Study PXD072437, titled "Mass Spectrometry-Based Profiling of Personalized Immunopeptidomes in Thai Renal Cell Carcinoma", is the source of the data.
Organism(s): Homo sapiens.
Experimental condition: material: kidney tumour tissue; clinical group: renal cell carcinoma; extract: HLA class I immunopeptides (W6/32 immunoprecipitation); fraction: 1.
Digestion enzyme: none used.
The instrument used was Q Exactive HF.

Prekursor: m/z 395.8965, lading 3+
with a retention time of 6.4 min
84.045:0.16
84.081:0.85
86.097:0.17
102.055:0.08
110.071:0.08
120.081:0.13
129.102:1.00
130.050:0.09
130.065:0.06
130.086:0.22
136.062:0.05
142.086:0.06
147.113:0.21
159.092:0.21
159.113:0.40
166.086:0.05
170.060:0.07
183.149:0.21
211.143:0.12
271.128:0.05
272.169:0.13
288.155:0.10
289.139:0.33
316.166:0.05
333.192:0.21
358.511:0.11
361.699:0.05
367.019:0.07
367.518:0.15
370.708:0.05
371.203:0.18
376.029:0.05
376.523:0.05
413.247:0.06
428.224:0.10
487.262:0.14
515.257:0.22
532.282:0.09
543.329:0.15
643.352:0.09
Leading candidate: RVDGSKPIWK
Conf.: 99%
Modifications: none
Matched intensity: 60%
Backbone bonds with an ion: 7 of 9
Organism: Homo sapiens
Precursor neutral mass: 1184.668 Da
Residues the ladder does not order: R1-D3
Annotation:
| m/z | ion |
|---|---|
| 84.081 | immonium K-17 |
| 86.097 | immonium L/I |
| 129.102 | y1-18 |
| 130.086 | y1-17 |
| 147.113 | y1 |
| 159.092 | immonium W |
| 272.169 | y4(2+) |
| 316.166 | y2-17 |
| 333.192 | y2 |
| 361.699 | b7-18(2+) |
| 370.708 | b7(2+) |
| 371.203 | b3 |
| 428.224 | b4 |
| 487.262 | a5 |
| 515.257 | b5 |
| 543.329 | y4 |
| 643.352 | b6 |